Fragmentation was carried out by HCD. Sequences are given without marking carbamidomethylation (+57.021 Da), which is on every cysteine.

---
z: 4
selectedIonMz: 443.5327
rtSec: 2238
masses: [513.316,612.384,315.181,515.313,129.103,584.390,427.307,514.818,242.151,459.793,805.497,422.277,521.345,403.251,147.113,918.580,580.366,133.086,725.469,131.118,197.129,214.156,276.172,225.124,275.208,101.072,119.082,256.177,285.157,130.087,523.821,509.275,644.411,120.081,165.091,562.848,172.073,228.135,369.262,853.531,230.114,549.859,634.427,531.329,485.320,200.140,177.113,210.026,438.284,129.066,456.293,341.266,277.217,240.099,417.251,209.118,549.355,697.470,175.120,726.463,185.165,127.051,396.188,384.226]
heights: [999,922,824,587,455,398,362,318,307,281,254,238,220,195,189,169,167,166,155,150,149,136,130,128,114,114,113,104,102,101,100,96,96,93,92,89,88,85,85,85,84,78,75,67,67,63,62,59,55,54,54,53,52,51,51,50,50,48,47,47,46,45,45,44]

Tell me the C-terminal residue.
The residue is lysine (K).

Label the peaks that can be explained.
147.113 [y1 +K] | 275.208 [y2 +K] | 422.277 [y3 +F] | 521.345 [y4 +V] | 634.427 [y5 +I] | 805.497 [y7 +GN] | 403.251 [y7^2+] | 918.580 [y8 +L] | 459.793 [y8^2+] | 523.821 [y9^2+ +Q] | 580.366 [y10^2+ +L] | 256.177 [b2 +RV] | 369.262 [b3 +I] | 456.293 [b4 +S] | 513.316 [b5 +G] | 612.384 [b6 +V] | 725.469 [b7 +L] | 853.531 [b8 +Q] | 129.103 [y1-H2O] | 130.087 [y1-NH3] | 515.313 [y9-NH3^2+] | 438.284 [b4-H2O] | 341.266 [a3] | 485.320 [a5] | 584.390 [a6] | 697.470 [a7] | 172.073 [GN internal] | 200.140 [NI-CO internal] | 214.156 [LQ-CO internal] | 228.135 [NI internal] | 242.151 [LQ internal] | 276.172 [FK internal] | 285.157 [LGN internal] | 384.226 [GNIV internal] | 101.072 [Q immonium] | 120.081 [F immonium]

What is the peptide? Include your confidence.
RVISGVLQLGNIVFKK
Chance of being right: 0.99

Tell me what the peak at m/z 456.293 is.
Peak at m/z 456.293, assigned b4: the first 4 residues (RVIS), charge 1+.

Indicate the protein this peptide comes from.
Myosin-9 (MYH9, P35579), residues 341 to 356.

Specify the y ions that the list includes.
y1, y2, y3, y4, y5, y7, y8, y9 and y10.